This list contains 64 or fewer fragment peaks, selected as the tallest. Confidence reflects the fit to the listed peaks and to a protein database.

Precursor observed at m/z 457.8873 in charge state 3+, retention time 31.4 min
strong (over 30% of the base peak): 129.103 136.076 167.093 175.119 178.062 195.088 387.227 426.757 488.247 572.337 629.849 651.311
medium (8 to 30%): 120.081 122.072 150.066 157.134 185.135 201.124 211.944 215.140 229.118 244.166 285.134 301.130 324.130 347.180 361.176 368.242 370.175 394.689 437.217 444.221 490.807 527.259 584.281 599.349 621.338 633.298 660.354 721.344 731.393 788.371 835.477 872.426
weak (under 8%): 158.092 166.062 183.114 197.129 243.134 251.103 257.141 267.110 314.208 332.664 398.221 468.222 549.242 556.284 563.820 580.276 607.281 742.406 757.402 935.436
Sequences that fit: {"GHELFHYTPDR": "99%"}
Chemical formula: C62H86N18O18; Calculated monoisotopic mass: 1370.6367 Da; Precursor mass error: +2.4 ppm; Matched intensity: 46%; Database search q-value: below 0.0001; Observed mass: 1370.640 Da
Peak annotations:
m/z 175.119: y1
m/z 651.311: y5
m/z 195.088: b2
m/z 136.076: imm(Y)
m/z 488.247: y4
m/z 167.093: a2
m/z 324.130: b3
m/z 394.689: y6²⁺
m/z 120.081: imm(F)
m/z 437.217: b4
m/z 584.281: b5
m/z 215.140: int EL-CO
m/z 788.371: y6
m/z 370.175: y3-NH3
m/z 633.298: y5-H2O
m/z 527.259: int HELF
m/z 361.176: b6²⁺
m/z 301.130: int HY
m/z 721.344: b6
m/z 285.134: int FH
m/z 935.436: y7
m/z 580.276: y9-H2O²⁺
m/z 468.222: y7²⁺
m/z 257.141: int FH-CO
m/z 158.092: y1-NH3
m/z 243.134: int EL
m/z 398.221: int LFH
m/z 267.110: int HE

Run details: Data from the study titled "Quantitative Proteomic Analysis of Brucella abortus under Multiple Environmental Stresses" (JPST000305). The sample is from Brucella abortus. Protein digestion was performed with trypsin. Data acquired on Q Exactive.